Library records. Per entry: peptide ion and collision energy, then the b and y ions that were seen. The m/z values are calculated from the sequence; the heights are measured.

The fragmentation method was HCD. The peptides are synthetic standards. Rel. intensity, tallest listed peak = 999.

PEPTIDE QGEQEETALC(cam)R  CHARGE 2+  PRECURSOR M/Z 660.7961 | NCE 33
175.119 327 y1
186.087 214 b2
315.130 426 b3
335.150 556 y2
448.234 571 y3
519.271 561 y4
620.318 999 y5
749.361 818 y6
878.404 889 y7
1006.462 414 y8
1135.505 135 y9
1192.526 213 y10

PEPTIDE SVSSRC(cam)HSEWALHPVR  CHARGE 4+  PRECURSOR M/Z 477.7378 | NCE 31
175.119 260 y1
186.124 134 y3 2+
187.108 260 b2
254.653 148 y4 2+
274.187 44 y2
301.136 26 b8 3+
346.714 23 y6 2+
371.240 873 y3
439.753 92 y7 2+
508.299 307 y4
513.237 35 b13 3+
515.722 183 b9 2+
545.604 41 y13 3+
547.791 117 y9 2+
574.615 999 y14 3+
607.637 34 y15 3+
608.762 180 b10 2+
616.320 43 y10 2+
621.383 172 y5
644.280 322 b11 2+
692.420 176 y6
700.822 81 b12 2+
878.500 94 y7
1094.574 35 y9

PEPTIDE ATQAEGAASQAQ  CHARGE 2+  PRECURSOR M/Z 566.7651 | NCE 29
147.076 999 y1
173.092 70 b2
218.114 739 y2
301.151 200 b3
346.172 92 y3
372.188 228 b4
433.204 209 y4
501.230 165 b5
504.241 157 y5
558.252 66 b6
575.278 33 y6
629.289 208 b7
632.300 135 y7
700.326 179 b8
761.342 54 y8
787.358 54 b9
832.380 32 y9
915.417 58 b10
986.454 82 b11

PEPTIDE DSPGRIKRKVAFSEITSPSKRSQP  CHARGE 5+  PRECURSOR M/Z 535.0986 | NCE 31
116.071 973 y1
203.066 393 b2
351.698 112 y6 2+
400.225 999 y7 2+
443.741 476 y8 2+
452.602 115 b12 3+
481.612 129 b13 3+
487.262 131 y4
494.265 944 y9 2+
524.627 288 b14 3+
550.807 949 y10 2+
562.321 153 b15 3+
604.865 160 b11 2+
615.328 598 y11 2+
658.844 669 y12 2+
678.399 285 b12 2+
702.389 281 y6
786.436 788 b14 2+
799.442 774 y7
842.978 102 b15 2+
886.474 197 y8
987.522 138 y9

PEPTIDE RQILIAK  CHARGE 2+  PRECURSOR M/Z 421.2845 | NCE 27
147.113 544 y1
218.150 622 y2
256.171 102 b4 2+
285.167 25 b2
312.713 25 b5 2+
331.234 91 y3
348.232 11 b6 2+
398.251 176 b3
444.318 29 y4
511.335 636 b4
557.402 10 y5
624.419 999 b5
685.461 7 y6
695.456 750 b6

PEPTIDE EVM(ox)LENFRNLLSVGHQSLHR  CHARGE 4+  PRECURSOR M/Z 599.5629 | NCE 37
175.119 999 y1
229.118 347 b2
312.178 295 y2
376.154 128 b3
389.209 431 y6 2+
417.720 378 y7 2+
425.262 132 y3
467.254 206 y8 2+
510.770 247 y9 2+
512.294 682 y4
555.310 138 y14 3+
593.324 355 y15 3+
636.338 356 y16 3+
640.353 952 y5
674.033 526 y17 3+
777.411 294 y6
834.433 724 y7
889.482 224 y15 2+
1020.533 422 y9

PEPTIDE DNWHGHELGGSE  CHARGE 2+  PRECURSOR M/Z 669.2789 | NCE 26
148.060 399 y1
230.077 238 b2
235.092 566 y2
292.114 143 y3
349.135 358 y4
374.152 52 b6 2+
416.156 95 b3
438.673 424 b7 2+
461.704 76 y9 2+
462.219 283 y5
495.215 408 b8 2+
523.726 629 b9 2+
552.236 924 b10 2+
553.215 271 b4
554.744 347 y10 2+
591.262 110 y6
595.752 999 b11 2+
610.237 80 b5
611.765 295 y11 2+
728.321 70 y7
747.296 292 b6
785.342 399 y8
876.338 621 b7
922.401 464 y9
989.422 627 b8
1046.444 216 b9
1103.465 200 b10
1108.481 74 y10
1190.497 48 b11